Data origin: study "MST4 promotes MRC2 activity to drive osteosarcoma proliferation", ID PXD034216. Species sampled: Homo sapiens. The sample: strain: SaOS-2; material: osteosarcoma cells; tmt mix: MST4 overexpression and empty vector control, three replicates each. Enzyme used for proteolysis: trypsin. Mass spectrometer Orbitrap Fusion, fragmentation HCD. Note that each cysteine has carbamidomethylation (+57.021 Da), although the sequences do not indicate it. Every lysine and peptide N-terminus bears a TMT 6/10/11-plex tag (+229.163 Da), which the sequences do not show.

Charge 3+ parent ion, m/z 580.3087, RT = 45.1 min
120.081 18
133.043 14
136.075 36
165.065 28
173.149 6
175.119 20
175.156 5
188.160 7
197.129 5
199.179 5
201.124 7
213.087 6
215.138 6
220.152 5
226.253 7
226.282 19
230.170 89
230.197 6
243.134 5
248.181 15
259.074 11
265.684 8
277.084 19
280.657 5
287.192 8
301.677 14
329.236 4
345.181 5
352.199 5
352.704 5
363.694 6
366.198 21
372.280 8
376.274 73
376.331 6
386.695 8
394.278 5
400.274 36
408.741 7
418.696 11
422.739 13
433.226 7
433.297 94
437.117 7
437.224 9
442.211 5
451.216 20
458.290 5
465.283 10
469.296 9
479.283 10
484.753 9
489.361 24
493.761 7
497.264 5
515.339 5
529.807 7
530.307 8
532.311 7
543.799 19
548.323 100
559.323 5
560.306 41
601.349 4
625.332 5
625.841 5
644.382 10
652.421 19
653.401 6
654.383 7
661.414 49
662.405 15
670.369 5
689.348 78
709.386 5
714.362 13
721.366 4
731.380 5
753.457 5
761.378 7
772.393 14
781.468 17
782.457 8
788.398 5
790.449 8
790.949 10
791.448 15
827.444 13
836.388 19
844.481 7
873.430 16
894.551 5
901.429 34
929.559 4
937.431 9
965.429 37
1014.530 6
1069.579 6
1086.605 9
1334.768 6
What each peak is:
548.323 y3
433.297 y2
230.170 cleaved tag
689.348 b4
376.274 y1
661.414 y4
560.306 b3
965.429 b6
400.274 b2
901.429 b6-CH4SO
836.388 b5
133.043 Imm-C(cam)
644.382 y4-NH3
937.431 a6
287.192 b1
372.280 a2
530.307 y3-H2O
532.311 a3
437.117 int(CEM(ox))
Peptide candidates:
#1 GICEM(ox)ELLDGK (99%)
PTMs: oxidation on M5
Monoisotopic mass: 1737.9047 Da
Mass error: -0.2 ppm
Explained intensity: 48%
Bonds covered: 10 of 10
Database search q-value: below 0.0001
Organism: Homo sapiens